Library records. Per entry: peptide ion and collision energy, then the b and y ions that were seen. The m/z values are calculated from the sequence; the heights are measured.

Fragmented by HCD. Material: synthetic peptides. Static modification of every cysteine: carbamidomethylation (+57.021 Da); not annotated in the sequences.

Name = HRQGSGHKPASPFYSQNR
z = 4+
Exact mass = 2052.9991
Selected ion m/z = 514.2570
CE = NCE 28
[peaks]
mz: 175.119, int: 4 y1
mz: 289.162, int: 9 y2
mz: 334.162, int: 14 y5 2+
mz: 380.684, int: 8 b7 2+
mz: 381.864, int: 26 b11 3+
mz: 414.215, int: 71 b12 3+
mz: 417.220, int: 20 y3
mz: 444.731, int: 12 b8 2+
mz: 456.222, int: 27 y7 2+
mz: 463.237, int: 35 b13 3+
mz: 493.257, int: 10 b9 2+
mz: 504.252, int: 95 y4
mz: 517.592, int: 21 b14 3+
mz: 528.776, int: 8 b10 2+
mz: 546.603, int: 6 b15 3+
mz: 572.292, int: 47 b11 2+
mz: 623.301, int: 9 b6
mz: 667.316, int: 100 y5
mz: 694.353, int: 58 b13 2+
mz: 775.884, int: 7 b14 2+
mz: 814.384, int: 27 y6
mz: 911.437, int: 9 y7
END

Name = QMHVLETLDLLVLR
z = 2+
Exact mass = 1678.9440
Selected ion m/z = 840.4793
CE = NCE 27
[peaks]
mz: 175.119, int: 17 y1
mz: 397.165, int: 48 b3
mz: 496.234, int: 33 b4
mz: 500.355, int: 4 y4
mz: 609.318, int: 19 b5
mz: 613.440, int: 25 y5
mz: 710.930, int: 75 y12 2+
mz: 728.466, int: 17 y6
mz: 738.360, int: 6 b6
mz: 942.598, int: 35 y8
mz: 1071.641, int: 52 y9
mz: 1184.725, int: 100 y10
mz: 1283.793, int: 42 y11
mz: 1420.852, int: 6 y12
END

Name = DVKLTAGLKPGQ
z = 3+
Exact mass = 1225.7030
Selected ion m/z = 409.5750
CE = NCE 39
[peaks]
mz: 147.076, int: 30 y1
mz: 204.098, int: 28 y2
mz: 215.103, int: 10 b2
mz: 301.151, int: 100 y3
mz: 343.198, int: 10 b3
mz: 429.246, int: 40 y4
mz: 456.282, int: 17 b4
mz: 506.811, int: 3 y10 2+
mz: 542.330, int: 6 y5
mz: 557.329, int: 13 b5
mz: 599.351, int: 18 y6
mz: 670.388, int: 3 y7
mz: 771.436, int: 4 y8
END

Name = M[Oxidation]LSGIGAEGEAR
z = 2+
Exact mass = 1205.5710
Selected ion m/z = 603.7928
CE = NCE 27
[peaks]
mz: 175.119, int: 3 y1
mz: 246.156, int: 9 y2
mz: 261.127, int: 57 b2
mz: 348.159, int: 17 b3
mz: 405.180, int: 15 b4
mz: 432.220, int: 13 y4
mz: 473.733, int: 2 y10 2+
mz: 518.264, int: 14 b5
mz: 561.263, int: 11 y5
mz: 575.286, int: 2 b6
mz: 632.300, int: 12 y6
mz: 646.323, int: 2 b7
mz: 689.321, int: 100 y7
mz: 775.365, int: 2 b8
mz: 802.405, int: 15 y8
mz: 859.427, int: 51 y9
mz: 946.459, int: 98 y10
mz: 1059.543, int: 6 y11
END

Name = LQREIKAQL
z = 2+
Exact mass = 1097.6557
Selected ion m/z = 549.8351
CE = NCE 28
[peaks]
mz: 132.102, int: 6 y1
mz: 242.150, int: 31 b2
mz: 260.160, int: 24 y2
mz: 331.198, int: 15 y3
mz: 384.740, int: 8 b6 2+
mz: 398.251, int: 7 b3
mz: 420.259, int: 19 b7 2+
mz: 459.293, int: 13 y4
mz: 484.288, int: 65 b8 2+
mz: 493.293, int: 100 y8 2+
mz: 572.377, int: 5 y5
mz: 640.378, int: 48 b5
mz: 701.419, int: 3 y6
mz: 768.473, int: 80 b6
mz: 839.510, int: 54 b7
mz: 857.520, int: 6 y7
mz: 985.579, int: 4 y8
END

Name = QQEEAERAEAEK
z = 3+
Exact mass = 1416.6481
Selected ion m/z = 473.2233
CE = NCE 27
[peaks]
mz: 147.113, int: 15 y1
mz: 257.124, int: 3 b2
mz: 276.155, int: 2 y2
mz: 347.193, int: 7 y3
mz: 352.190, int: 10 y6 2+
mz: 416.712, int: 23 y7 2+
mz: 452.230, int: 65 y8 2+
mz: 476.235, int: 3 y4
mz: 516.751, int: 52 y9 2+
mz: 547.272, int: 4 y5
mz: 581.273, int: 100 y10 2+
mz: 636.279, int: 9 b11 2+
mz: 645.302, int: 9 y11 2+
END

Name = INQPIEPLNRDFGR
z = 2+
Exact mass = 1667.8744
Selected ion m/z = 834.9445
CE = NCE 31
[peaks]
mz: 175.119, int: 30 y1
mz: 228.134, int: 20 b2
mz: 356.193, int: 20 b3
mz: 379.209, int: 100 y3
mz: 487.762, int: 40 y8 2+
mz: 657.352, int: 40 y11 2+
mz: 721.381, int: 10 y12 2+
mz: 778.402, int: 20 y13 2+
mz: 974.517, int: 20 y8
mz: 1290.680, int: 70 b11
mz: 1313.696, int: 10 y11
END

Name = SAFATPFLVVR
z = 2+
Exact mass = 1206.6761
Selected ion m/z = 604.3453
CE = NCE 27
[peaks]
mz: 159.076, int: 7 b2
mz: 175.119, int: 3 y1
mz: 274.187, int: 3 y2
mz: 306.145, int: 24 b3
mz: 365.734, int: 9 y6 2+
mz: 373.256, int: 3 y3
mz: 377.182, int: 10 b4
mz: 416.258, int: 9 y7 2+
mz: 478.230, int: 8 b5
mz: 486.340, int: 3 y4
mz: 525.311, int: 1 y9 2+
mz: 633.408, int: 4 y5
mz: 730.461, int: 100 y6
mz: 831.509, int: 34 y7
mz: 902.546, int: 28 y8
mz: 1049.614, int: 9 y9
END